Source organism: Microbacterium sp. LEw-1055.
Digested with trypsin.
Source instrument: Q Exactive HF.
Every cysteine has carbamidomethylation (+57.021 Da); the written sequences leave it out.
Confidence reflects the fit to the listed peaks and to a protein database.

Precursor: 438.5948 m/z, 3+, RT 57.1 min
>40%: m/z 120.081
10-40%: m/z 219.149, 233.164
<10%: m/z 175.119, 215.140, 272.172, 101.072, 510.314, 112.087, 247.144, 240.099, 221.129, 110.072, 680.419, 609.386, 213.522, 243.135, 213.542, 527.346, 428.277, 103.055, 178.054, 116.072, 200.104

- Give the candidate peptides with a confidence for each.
  VFLEQAVVRPR - 0.99

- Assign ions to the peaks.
  immonium F at 120.081; a2+ at 219.149; y1+ at 175.119; LE-CO internal at 215.140; y2+ at 272.172; immonium Q at 101.072; y4-NH3+ at 510.314; immonium R-NH3 at 112.087; b2+ at 247.144; y6-NH3+ at 680.419; y5-NH3+ at 609.386; LE internal at 243.135; y4+ at 527.346; y3+ at 428.277; QA internal at 200.104